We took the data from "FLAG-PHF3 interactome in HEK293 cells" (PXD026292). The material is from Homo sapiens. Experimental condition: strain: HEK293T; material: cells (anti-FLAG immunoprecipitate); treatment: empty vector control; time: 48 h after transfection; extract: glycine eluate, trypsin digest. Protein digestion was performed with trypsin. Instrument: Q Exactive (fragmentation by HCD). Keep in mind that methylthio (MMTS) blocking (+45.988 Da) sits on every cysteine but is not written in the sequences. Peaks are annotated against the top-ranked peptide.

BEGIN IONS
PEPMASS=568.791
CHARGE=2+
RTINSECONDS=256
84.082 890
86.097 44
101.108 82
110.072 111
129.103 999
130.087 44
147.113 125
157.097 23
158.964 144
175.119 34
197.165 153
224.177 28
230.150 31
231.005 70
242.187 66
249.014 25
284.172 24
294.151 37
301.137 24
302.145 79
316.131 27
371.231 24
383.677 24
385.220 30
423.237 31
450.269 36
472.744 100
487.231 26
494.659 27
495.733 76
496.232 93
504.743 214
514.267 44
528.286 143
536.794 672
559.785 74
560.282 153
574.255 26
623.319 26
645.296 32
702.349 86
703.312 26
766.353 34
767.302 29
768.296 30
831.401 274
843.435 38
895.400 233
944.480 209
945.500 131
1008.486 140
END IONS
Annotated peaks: y1 +K 147.113 | y2 +M(+15.99) 294.151 | y6 766.353 | y6++ 383.677 | y7 +E 895.400 | y8 +I 1008.486 | y8++ 504.743 | b2 +KI 242.187 | b3 +E 371.231 | b5 +HD(+21.98) 645.296 | b7 +VV 843.435 | b8++ +M(+15.99) 495.733 | y1-H2O 129.103 | y1-NH3 130.087 | y2-CH4SO 230.150 | y7-CH4SO 831.401 | y8-CH4SO 944.480 | y8-CH4SO++ 472.744 | y8-NH3++ 496.232 | b2-H2O 224.177 | b8-NH3++ 487.231 | a1 101.108 | prec-CH4SO++ 536.794 | prec-H2O++ 559.785 | prec-NH3++ 560.282 | imm K-NH3 84.082 | imm L/I 86.097 | imm H 110.072
Ranking: {"KIEHDVVM(+15.99)K, carrying a sodium ion in place of a proton (+21.982 Da) at an undetermined site": "90%"}
Protein: Leydig cell tumor 10 kDa protein homolog (C19orf53, Q9UNZ5)
Location: 60-68
Species: Homo sapiens